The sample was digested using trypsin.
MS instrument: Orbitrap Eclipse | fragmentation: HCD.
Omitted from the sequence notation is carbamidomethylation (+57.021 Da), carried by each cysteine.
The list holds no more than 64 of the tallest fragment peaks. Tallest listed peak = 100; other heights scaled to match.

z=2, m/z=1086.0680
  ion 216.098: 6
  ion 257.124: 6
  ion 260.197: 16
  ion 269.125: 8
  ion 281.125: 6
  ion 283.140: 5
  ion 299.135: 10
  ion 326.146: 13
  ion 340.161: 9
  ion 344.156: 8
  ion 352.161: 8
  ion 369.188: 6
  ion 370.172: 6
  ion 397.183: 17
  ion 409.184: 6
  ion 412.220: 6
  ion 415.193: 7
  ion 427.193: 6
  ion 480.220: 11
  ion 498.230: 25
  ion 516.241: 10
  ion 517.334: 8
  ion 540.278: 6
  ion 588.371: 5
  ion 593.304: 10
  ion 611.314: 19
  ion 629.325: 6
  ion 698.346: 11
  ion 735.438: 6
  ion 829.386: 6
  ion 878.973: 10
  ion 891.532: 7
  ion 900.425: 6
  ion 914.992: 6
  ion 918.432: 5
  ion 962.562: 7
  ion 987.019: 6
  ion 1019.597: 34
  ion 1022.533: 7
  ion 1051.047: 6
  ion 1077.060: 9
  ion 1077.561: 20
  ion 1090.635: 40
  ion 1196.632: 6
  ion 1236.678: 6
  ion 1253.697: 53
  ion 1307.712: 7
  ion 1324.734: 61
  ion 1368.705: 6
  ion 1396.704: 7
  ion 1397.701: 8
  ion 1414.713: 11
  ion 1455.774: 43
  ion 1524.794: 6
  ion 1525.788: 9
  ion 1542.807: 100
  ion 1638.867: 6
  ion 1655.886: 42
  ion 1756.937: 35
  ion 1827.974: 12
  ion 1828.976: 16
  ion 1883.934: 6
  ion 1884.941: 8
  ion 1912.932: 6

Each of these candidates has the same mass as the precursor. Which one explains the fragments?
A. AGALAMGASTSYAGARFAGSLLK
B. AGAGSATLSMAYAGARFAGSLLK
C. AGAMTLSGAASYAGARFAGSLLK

Option B. The b and y ions that match come to 10 for A, 21 for B and 10 for C.

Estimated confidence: firm, 99%
Fragment matches:
216.098: AGS internal
257.124: b4
260.197: y2
326.146: b5-H2O
344.156: b5
397.183: b6-H2O
415.193: b6
498.230: b7-H2O
516.241: b7
517.334: y5
588.371: y6
611.314: b8-H2O
629.325: b8
698.346: b9-H2O
735.438: y7
829.386: b10-H2O
878.973: y17(2+)
891.532: y8
900.425: b11-H2O
918.432: b11
1019.597: y10
1077.060: parent-H2O(2+)
1077.561: parent-NH3(2+)
1090.635: y11
1236.678: y12-NH3
1253.697: y12
1307.712: y13-NH3
1324.734: y13
1455.774: y14
1524.794: y15-H2O
1525.788: y15-NH3
1542.807: y15
1638.867: y16-NH3
1655.886: y16
1756.937: y17
1827.974: y18
1828.976: y18 isotope